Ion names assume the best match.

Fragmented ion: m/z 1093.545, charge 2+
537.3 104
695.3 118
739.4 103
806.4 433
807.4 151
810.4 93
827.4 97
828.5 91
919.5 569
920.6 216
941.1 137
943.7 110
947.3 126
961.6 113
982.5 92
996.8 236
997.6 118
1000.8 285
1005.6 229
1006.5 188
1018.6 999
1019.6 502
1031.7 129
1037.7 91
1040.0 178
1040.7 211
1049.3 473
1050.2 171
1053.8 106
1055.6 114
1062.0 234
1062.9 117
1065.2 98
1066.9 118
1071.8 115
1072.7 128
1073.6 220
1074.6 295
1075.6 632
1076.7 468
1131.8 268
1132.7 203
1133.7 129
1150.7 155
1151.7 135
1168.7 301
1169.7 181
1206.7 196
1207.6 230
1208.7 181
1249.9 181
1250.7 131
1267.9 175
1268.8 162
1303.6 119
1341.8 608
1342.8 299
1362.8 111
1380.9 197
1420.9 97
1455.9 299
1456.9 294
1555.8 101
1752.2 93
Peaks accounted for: {"y7": 806.4, "y8": 919.5, "y9": 1018.6, "y10": 1131.8, "y12": 1341.8, "y13": 1455.9, "y17^2": 943.7, "y18^2": 1000.8, "b10": 1055.6, "b11": 1168.7, "b12": 1267.9, "b13": 1380.9, "b19^2": 1049.3, "b8-18": 827.4, "b10-18": 1037.7, "b11-18": 1150.7, "b13-18": 1362.8, "y7 iso1": 807.4, "y8 iso1": 920.6, "y9 iso1": 1019.6, "y10 iso1": 1132.7, "b11-18 iso1": 1151.7, "b11 iso1": 1169.7, "b12 iso1": 1268.8, "y12 iso1": 1342.8, "y13 iso1": 1456.9}
Proposed peptide: SVNEDSVNPIIVLKDQEESA - 99%
Modified residues: none
Theoretical neutral mass: 2185.0750 Da
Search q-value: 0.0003
Protein match: ATP-dependent Clp protease ATP-binding subunit ClpX (clpX, Q180E8)
Taxon: Clostridioides difficile
Precursor neutral mass: 2185.075 Da
Order not shown by the fragments: S1-V2, E4-V7, P9-I10, K14-S19

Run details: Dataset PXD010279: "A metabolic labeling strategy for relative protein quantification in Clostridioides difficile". The sample was prepared from Clostridioides difficile 630. Recorded for this sample: strain: 630Δerm; material: cells; extract: cytosolic protein fraction; medium: brain heart infusion (BHI) complex medium; time: late exponential phase; internal standard: 15N-labelled cells grown on 15N-CDCM. The proteins were cleaved with trypsin. Fragment spectra were generated by CID and measured on LTQ Orbitrap Velos. Fragment tolerance: 0.5 m/z.